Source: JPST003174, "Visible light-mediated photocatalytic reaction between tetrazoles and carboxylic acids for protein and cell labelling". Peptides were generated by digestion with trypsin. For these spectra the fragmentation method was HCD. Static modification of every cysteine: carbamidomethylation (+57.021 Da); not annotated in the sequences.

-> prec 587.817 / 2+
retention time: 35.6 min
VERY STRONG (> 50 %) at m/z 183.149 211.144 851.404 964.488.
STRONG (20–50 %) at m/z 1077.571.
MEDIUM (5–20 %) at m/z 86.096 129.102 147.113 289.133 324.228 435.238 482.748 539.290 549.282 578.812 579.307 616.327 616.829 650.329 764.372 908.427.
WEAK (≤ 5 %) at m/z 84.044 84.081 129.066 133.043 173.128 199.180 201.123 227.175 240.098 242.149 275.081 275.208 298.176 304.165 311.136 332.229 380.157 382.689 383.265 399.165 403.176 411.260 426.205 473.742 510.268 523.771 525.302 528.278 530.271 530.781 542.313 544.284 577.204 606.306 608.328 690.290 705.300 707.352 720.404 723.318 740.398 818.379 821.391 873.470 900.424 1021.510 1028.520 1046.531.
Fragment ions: 147.113 is y1, 275.208 is y2, 435.238 is y3, 549.282 is y4, 650.329 is y5, 764.372 is y6, 382.689 is y6++, 851.404 is y7, 426.205 is y7++, 964.488 is y8, 482.748 is y8++, 1077.571 is y9, 539.290 is y9++, 211.144 is b2, 324.228 is b3, 411.260 is b4, 525.302 is b5, 740.398 is b7, 900.424 is b8, 1028.520 is b9, 129.102 is y1-H2O, 473.742 is y8-H2O++, 530.781 is y9-NH3++, 183.149 is a2, 383.265 is a4, 578.812 is p-H2O++, 579.307 is p-NH3++, 173.128 is internal LS-CO, 199.180 is internal LL-CO, 201.123 is internal LS, 227.175 is internal LL, 275.081 is internal NC, 289.133 is internal CK, 403.176 is internal NCK, 84.081 is Imm-K-NH3, 86.096 is Imm-L/I, 133.043 is Imm-C(cam)
Best hit: PLLSNTNCKK
Conf.: 0.99
Runners-up: nothing close
Mods: only the fixed ones
Molecular formula: C49H87N15O16S
Calculated mass: 1173.6176 Da
Bonds covered: 9 of 9
Precursor neutral mass: 1173.619 Da
Specificity: one end was not made by the enzyme